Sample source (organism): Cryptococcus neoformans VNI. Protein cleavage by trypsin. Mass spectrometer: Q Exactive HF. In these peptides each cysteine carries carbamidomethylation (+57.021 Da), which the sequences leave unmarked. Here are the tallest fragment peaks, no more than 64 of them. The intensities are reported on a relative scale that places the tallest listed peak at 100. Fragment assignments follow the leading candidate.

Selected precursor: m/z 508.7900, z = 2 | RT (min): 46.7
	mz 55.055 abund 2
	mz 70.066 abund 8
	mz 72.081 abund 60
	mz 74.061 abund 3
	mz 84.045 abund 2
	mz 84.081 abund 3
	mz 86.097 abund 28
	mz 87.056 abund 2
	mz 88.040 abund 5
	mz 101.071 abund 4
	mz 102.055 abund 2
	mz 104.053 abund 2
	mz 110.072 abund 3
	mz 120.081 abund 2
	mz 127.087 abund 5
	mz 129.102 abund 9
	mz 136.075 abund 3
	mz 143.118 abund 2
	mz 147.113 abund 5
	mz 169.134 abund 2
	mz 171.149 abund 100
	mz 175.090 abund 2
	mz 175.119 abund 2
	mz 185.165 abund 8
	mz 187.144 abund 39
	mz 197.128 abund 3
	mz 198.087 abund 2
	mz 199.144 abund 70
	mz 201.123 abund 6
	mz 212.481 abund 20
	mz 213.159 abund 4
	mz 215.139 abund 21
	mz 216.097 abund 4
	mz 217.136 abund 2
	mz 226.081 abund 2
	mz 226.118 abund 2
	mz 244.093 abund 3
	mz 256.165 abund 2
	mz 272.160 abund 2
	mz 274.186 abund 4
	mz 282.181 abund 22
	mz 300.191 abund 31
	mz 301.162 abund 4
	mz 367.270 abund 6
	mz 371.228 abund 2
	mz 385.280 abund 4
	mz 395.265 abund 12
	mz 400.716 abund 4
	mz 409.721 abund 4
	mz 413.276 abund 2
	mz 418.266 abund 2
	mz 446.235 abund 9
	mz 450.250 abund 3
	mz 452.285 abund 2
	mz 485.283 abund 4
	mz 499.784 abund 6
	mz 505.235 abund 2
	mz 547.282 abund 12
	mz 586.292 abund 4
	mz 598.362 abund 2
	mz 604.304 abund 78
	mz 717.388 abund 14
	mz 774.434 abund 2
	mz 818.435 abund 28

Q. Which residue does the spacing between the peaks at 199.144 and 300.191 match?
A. The match is threonine (T): gap 101.047, residue mass 101.048.

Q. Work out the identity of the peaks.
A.
- 274.186: y2
- 446.235: y4
- 547.282: y5
- 604.304: y6
- 717.388: y7
- 818.435: y8
- 409.721: y8²⁺
- 199.144: b2
- 300.191: b3
- 413.276: b4
- 450.250: b9²⁺
- 586.292: y6-H2O
- 400.716: y8-H2O²⁺
- 282.181: b3-H2O
- 395.265: b4-H2O
- 452.285: b5-H2O
- 171.149: a2
- 385.280: a4
- 499.784: precursor-H2O²⁺
- 187.144: TI-CO internal
- 197.128: TI-H2O internal
- 198.087: GTG-H2O internal
- 201.123: VT internal
- 215.139: TI internal
- 216.097: GTG internal
- 272.160: TIG internal
- 371.228: VTIG internal
- 72.081: immonium V
- 74.061: immonium T
- 86.097: immonium L/I
- 88.040: immonium D

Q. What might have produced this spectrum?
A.
- VVTIGTGDRV (confidence 0.99)

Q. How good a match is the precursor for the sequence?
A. The deviation from the calculated m/z of 508.7904 is -0.7 ppm.

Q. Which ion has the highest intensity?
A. It is a2 at m/z 171.149: the first 2 residues (VV), charge 1+, minus CO.

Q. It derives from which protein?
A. UDP-glucose 6-dehydrogenase (CNAG_04969, J9VR87), residues 459 to 468.

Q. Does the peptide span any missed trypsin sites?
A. The chain stayed uncut after R9, which makes 1.